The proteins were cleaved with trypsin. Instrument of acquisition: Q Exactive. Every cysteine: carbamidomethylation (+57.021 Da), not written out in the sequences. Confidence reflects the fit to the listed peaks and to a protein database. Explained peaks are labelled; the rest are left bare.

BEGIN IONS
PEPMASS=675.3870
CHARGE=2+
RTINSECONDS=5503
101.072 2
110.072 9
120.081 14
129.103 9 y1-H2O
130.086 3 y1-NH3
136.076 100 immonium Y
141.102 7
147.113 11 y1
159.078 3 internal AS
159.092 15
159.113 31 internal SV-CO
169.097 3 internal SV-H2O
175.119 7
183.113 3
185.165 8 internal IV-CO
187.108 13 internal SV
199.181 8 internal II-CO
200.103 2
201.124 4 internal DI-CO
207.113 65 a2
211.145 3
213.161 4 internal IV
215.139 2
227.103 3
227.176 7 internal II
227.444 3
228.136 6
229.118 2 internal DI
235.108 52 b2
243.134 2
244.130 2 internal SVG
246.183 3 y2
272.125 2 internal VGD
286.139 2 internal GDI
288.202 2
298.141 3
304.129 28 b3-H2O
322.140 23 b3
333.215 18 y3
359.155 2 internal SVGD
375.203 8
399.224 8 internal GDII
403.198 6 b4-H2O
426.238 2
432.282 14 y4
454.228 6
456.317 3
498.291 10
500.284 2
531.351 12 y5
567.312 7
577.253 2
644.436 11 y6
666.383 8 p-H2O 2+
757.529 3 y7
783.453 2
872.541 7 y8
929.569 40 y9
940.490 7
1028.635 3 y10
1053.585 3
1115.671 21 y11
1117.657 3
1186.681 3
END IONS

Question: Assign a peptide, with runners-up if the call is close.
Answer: {"YASVGDIIVVSVK": 0.99}

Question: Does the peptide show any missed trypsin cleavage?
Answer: None.